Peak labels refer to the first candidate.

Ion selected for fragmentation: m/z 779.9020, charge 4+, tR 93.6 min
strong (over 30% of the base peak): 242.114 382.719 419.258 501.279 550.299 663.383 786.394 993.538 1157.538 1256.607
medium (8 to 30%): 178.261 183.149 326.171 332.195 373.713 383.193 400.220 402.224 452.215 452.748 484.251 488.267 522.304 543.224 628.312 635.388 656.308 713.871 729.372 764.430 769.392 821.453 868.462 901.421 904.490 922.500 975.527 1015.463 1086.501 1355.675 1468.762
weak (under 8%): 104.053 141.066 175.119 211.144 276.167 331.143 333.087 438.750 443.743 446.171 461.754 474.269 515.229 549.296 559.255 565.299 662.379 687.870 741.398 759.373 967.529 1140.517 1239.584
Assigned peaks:
y1 175.12
y2 276.17
y4 501.28
y6 729.37
y7 786.39
y8 901.42
y9 1015.46
y10 1086.50
y11 1157.54
y12 1256.61
y13 1355.68
y14 1468.76
b1 419.26
b2 550.30
b3 663.38
b4 764.43
b5 821.45
b6 922.50
b7 993.54
y4-NH3 484.25
y11-NH3 1140.52
y12-NH3 1239.58
b6-H2O 904.49
b7-H2O 975.53
a2 522.30
a3 635.39
PL-CO internal 183.15
PL internal 211.14
PLD internal 326.17
GC[Carbamidomethyl]I internal 331.14
DGC[Carbamidomethyl] internal 333.09
PLDG internal 383.19
LDGC[Carbamidomethyl] internal 446.17
PLDGC[Carbamidomethyl] internal 543.22
PLDGC[Carbamidomethyl]I internal 656.31
M immonium 104.05
Likeliest peptide: [TMTpro]-NMITGTAPLDGC[Carbamidomethyl]ILVVAANDGPMPQTR
Match confidence: secure
Modifications: a TMTpro tag on the N-terminus and carbamidomethylation on C12; Molecular formula: C126[13C]7H223N35[15N]2O42S3; From protein: Elongation factor Tu, mitochondrial (Tufm, Q8BFR5); Organism: Mus musculus; Observed mass: 3115.579 Da

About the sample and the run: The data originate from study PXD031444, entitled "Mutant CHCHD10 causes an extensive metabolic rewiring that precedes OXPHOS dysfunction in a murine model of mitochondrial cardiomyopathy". The sample was obtained from Mus musculus. Experimental condition: material: heart. Proteolytic enzyme: trypsin. MS/MS on Orbitrap Fusion Lumos, fragmentation by HCD.